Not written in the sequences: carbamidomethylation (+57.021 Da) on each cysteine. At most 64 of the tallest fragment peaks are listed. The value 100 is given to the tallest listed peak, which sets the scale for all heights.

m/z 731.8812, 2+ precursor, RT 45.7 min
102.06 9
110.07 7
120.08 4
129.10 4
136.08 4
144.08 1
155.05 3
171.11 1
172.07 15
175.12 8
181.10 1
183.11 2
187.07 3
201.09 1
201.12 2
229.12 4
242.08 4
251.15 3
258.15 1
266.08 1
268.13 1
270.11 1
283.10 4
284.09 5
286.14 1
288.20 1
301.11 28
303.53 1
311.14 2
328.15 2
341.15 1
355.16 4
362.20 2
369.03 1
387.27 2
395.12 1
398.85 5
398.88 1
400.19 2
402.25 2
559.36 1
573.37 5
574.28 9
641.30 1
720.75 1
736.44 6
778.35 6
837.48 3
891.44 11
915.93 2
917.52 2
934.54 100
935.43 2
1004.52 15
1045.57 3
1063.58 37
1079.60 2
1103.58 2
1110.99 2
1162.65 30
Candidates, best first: {"NGEVEPTYSVVIR": 0.99}
Modified residues: none
Elemental formula: C64H103N17O22
Calculated mass: 1461.7464 Da
Share of listed intensity explained: 72%
Cleavages seen: 10 of 12
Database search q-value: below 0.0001
Order taken from the database: N1-G2, S9-V10
Labelled peaks:
  102.06 imm(E)
  136.08 imm(Y)
  144.08 a2
  155.05 b2-NH3
  172.07 b2
  175.12 y1
  187.07 int. GE
  201.12 int. EV-CO
  229.12 int. EV
  268.13 int. GEV-H2O
  283.10 b3-H2O
  284.09 b3-NH3
  286.14 int. GEV
  288.20 y2
  301.11 b3
  328.15 int. EPT
  387.27 y3
  400.19 b4
  573.37 y5
  736.44 y6
  837.48 y7
  934.54 y8
  1045.57 y9-H2O
  1063.58 y9
  1162.65 y10

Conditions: Sample from Schistosoma mansoni. Recorded for this sample: material: esophageal fragment; time: adult, 45 days after mouse infection. Proteins were proteolysed with trypsin.